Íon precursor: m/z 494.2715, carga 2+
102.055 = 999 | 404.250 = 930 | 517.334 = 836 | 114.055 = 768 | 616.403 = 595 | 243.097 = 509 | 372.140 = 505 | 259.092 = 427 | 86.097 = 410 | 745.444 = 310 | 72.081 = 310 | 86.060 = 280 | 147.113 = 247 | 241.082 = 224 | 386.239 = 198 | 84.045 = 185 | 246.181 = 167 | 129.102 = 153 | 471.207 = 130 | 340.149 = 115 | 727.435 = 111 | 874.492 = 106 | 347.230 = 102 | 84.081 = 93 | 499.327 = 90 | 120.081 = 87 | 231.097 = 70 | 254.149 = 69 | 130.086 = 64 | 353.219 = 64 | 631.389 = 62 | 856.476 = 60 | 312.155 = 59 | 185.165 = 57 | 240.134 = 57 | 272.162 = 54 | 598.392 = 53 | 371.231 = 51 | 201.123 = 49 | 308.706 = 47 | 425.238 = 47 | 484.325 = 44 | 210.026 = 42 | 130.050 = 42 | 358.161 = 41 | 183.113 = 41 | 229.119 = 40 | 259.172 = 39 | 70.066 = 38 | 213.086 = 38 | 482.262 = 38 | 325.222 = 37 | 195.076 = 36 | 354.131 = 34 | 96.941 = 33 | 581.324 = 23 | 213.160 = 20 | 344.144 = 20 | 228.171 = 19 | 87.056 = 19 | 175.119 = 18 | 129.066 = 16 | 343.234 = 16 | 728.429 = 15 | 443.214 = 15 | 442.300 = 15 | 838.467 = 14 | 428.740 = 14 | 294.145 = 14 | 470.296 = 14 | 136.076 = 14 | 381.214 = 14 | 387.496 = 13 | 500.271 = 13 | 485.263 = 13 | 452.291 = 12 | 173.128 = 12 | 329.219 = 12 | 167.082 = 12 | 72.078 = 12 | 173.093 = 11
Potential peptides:
  [+42.0106]-AEEVIGTVK - 99%
Explained intensity: 91% | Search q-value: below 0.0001 | Protein: Signal peptide peptidase (spp, A7KX19) | Residues: 2-10 | Taxon: Drosophila melanogaster | Measured neutral mass: 986.528 Da
Peaks accounted for:
147.11 → y1+
246.18 → y2+
347.23 → y3+
404.25 → y4+
517.33 → y5+
259.17 → y5++
616.40 → y6+
308.71 → y6++
745.44 → y7+
874.49 → y8+
114.06 → b1+
243.10 → b2+
372.14 → b3+
471.21 → b4+
129.10 → y1-H2O+
130.09 → y1-NH3+
228.17 → y2-H2O+
329.22 → y3-H2O+
386.24 → y4-H2O+
499.33 → y5-H2O+
598.39 → y6-H2O+
727.44 → y7-H2O+
856.48 → y8-H2O+
428.74 → y8-H2O++
354.13 → b3-H2O+
86.06 → a1+
344.14 → a3+
443.21 → a4+
485.26 → p-H2O++
173.13 → int. TV-CO
183.11 → int. TV-H2O
185.17 → int. VI-CO
201.12 → int. TV
213.16 → int. VI
229.12 → int. EV
231.10 → int. EE-CO
241.08 → int. EE-H2O
254.15 → int. IGT-H2O
259.09 → int. EE
272.16 → int. IGT
340.15 → int. EEV-H2O
358.16 → int. EEV
371.23 → int. VIGT
72.08 → Imm-V
84.05 → Imm-E-H2O
84.08 → Imm-K-NH3
86.10 → Imm-L/I
102.06 → Imm-E

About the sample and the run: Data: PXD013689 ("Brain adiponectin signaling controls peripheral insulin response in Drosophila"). The material is from Drosophila melanogaster. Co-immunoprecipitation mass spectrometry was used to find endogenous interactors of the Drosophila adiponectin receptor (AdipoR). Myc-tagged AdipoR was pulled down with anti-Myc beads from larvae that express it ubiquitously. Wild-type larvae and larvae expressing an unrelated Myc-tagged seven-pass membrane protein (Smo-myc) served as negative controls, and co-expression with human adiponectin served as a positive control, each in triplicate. Sample details: material: whole larvae lysate; extract: anti-Myc immunoprecipitation. For digestion, trypsin was used. Spectra were acquired on Q Exactive.